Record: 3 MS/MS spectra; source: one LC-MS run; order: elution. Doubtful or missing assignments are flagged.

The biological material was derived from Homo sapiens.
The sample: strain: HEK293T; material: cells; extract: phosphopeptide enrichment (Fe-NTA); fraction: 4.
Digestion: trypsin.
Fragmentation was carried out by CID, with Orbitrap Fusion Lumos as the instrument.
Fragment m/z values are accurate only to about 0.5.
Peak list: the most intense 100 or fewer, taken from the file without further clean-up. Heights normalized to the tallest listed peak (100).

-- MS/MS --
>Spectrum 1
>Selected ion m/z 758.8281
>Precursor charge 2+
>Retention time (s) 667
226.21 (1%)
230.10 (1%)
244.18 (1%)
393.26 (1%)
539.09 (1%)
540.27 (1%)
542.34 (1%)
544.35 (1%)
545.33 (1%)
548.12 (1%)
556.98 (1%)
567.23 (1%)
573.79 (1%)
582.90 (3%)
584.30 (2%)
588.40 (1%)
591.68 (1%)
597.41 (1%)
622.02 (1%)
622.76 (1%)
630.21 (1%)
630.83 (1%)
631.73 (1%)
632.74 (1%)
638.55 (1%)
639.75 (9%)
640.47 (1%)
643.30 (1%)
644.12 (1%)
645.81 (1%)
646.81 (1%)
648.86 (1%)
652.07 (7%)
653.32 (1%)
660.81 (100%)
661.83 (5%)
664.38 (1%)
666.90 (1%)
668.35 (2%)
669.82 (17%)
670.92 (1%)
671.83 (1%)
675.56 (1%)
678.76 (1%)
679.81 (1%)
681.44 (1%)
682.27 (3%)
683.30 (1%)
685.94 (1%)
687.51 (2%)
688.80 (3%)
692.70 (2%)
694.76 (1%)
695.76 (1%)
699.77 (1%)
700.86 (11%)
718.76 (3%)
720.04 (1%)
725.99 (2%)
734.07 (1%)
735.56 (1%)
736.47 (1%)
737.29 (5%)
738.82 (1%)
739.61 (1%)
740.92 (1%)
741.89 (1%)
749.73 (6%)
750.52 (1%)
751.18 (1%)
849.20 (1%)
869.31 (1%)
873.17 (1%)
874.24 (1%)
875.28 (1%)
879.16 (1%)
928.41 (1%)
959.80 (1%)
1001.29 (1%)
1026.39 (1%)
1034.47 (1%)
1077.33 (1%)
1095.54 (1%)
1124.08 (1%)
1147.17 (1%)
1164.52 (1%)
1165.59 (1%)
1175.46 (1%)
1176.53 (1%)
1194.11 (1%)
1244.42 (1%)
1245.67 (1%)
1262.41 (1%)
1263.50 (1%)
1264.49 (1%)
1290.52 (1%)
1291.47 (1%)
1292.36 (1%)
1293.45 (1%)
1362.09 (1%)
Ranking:
#1 (tmt)-YFQS(ph)PSRS(ph)R | weak, 50%
#2 (tmt)-YFQS(ph)PS(ph)RSR | weak, 40%
Taxon: Homo sapiens; Neutral mass: 1515.642 Da
Fragment annotation (best match): y5 = 682.27, y5 iso1 = 683.30, b4-H3PO4 = 737.29, p-H2O 2+ = 749.73

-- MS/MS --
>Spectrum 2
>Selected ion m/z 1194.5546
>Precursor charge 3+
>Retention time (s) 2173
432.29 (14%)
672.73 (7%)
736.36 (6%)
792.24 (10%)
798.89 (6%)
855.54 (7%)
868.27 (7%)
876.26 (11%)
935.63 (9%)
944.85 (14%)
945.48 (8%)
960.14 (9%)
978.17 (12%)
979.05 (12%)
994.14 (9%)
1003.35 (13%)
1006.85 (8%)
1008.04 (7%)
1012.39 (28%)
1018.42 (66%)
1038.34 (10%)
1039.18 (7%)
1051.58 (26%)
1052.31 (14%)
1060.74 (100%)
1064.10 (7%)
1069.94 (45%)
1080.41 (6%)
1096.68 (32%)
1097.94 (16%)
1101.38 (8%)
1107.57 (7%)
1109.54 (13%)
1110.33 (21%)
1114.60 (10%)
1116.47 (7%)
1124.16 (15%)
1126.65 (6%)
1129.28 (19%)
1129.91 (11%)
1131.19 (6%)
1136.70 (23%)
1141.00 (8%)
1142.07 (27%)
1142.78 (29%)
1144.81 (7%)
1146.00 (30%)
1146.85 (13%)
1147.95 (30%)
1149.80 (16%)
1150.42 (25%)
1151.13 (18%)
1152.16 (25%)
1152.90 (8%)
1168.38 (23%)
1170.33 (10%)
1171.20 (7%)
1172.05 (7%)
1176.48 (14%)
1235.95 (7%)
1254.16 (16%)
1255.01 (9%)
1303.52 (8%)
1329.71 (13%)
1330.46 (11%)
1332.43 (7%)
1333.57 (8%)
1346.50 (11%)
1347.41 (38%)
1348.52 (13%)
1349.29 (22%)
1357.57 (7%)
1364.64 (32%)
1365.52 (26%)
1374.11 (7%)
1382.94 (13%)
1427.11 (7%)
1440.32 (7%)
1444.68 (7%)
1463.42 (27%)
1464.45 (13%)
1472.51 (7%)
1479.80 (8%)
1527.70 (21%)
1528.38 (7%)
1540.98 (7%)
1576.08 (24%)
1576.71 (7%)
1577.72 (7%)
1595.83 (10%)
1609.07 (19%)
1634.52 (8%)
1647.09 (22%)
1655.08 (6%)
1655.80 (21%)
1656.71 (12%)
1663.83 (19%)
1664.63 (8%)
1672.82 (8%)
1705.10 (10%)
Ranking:
#1 (tmt)-SDSIRPALNSPVERPSS(ph)DQEEGETSAQTER | very weak, 35%
#2 (tmt)-SDSIRPALNS(ph)PVERPSSDQEEGETSAQTER | very weak, 30%
#3 (tmt)-SDSIRPALNSPVERPS(ph)SDQEEGETSAQTER | very weak, 20%
#4 (tmt)-SDS(ph)IRPALNSPVERPSSDQEEGETSAQTER | very weak, 10%
Taxon: Homo sapiens; Neutral mass: 3580.642 Da
Fragment annotation (best match): b2 = 432.29, b13 2+ = 798.89, b22-H3PO4 3+ = 855.54, y17 2+ = 994.14, b17-H3PO4 2+ = 1003.35, y28-H3PO4 3+ = 1018.42, b17 2+ = 1052.31, b18-H3PO4 2+ = 1060.74, b8 = 1069.94, y20-H2O 2+ = 1147.95, y24 2+ = 1349.29, y12 = 1364.64, y12 iso1 = 1365.52, y26-H3PO4 2+ = 1427.11, y13 = 1479.80, y28 2+ = 1576.08, y14 = 1647.09

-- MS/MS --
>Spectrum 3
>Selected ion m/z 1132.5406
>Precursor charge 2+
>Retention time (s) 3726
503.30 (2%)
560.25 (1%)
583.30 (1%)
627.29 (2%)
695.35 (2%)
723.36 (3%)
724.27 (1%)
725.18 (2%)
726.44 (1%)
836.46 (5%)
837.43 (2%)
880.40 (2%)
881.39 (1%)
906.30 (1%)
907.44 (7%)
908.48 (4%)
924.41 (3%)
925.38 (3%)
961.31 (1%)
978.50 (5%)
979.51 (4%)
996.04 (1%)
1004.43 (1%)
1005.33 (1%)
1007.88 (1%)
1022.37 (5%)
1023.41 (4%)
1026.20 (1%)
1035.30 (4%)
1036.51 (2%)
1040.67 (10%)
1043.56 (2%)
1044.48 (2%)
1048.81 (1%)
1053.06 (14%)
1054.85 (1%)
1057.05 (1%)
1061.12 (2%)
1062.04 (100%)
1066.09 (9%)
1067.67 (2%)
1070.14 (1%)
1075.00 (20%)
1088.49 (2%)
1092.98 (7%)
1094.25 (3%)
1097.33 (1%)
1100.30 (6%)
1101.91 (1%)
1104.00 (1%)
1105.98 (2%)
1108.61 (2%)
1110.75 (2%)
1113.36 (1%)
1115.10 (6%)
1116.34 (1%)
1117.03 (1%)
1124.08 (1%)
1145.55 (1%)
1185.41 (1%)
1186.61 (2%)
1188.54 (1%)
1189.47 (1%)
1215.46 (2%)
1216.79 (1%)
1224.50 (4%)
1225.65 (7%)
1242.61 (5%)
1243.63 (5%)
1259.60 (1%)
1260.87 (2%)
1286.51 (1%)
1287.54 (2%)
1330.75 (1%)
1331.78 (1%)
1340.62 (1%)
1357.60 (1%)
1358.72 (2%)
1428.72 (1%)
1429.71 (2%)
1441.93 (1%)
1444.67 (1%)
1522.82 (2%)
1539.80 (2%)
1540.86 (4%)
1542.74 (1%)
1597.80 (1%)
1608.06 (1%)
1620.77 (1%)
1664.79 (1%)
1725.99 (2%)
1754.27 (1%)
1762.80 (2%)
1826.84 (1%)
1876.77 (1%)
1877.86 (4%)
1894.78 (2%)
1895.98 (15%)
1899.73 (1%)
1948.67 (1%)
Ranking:
#1 (tmt)-GSEGYLAATYPTVGQTS(ph)PR | moderate, 80%
#2 (tmt)-GSEGYLAATYPTVGQT(ph)SPR | very weak, 10%
Taxon: Homo sapiens; Neutral mass: 2263.067 Da
Fragment annotation (best match): b3 = 503.30, y6-H3PO4 = 627.29, b5 = 723.36, b5 iso1 = 724.27, y6 = 725.18, b6 = 836.46, b6 iso1 = 837.43, y9-H3PO4 = 924.41, y8 = 925.38, b8 = 978.50, b8 iso1 = 979.51, y9 = 1022.37, b10-H2O = 1224.50, b10 = 1242.61, b10 iso1 = 1243.63, y12-H3PO4 = 1259.60, b17-H3PO4 = 1894.78